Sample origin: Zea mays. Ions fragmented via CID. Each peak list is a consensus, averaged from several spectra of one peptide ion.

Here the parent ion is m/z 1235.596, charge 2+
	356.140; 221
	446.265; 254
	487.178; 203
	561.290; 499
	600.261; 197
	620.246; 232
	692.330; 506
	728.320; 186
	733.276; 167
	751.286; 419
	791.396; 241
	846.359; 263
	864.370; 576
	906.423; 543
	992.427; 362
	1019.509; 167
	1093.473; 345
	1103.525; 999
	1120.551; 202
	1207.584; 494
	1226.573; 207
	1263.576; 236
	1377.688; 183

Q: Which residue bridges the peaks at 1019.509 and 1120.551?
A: That is a gap of 101.042, so it matches threonine (T) (residue mass 101.048).

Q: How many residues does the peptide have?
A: 22 residues in total.

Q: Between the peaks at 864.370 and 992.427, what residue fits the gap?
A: Spacing 128.057 -> glutamine (Q), residue mass 128.059.

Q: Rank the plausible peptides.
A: TYPEEMIQTGISTIDVMN[Deamidated]SIAR
Certainty: very high, 99%

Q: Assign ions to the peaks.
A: y4 446.265, y5 561.290, y6 692.330, y7 791.396, y8 906.423, y9 1019.509, y10 1120.551, y11 1207.584, y13 1377.688, y20(2+) 1103.525, b5 620.246, b6 751.286, b7 864.370, b8 992.427, b9 1093.473, b11 1263.576, b6-18 733.276, b7-18 846.359, precursor-18(2+) 1226.573, int(PEE) 356.140, int(PEEM) 487.178, int(PEEMI) 600.261, int(PEEMIQ) 728.320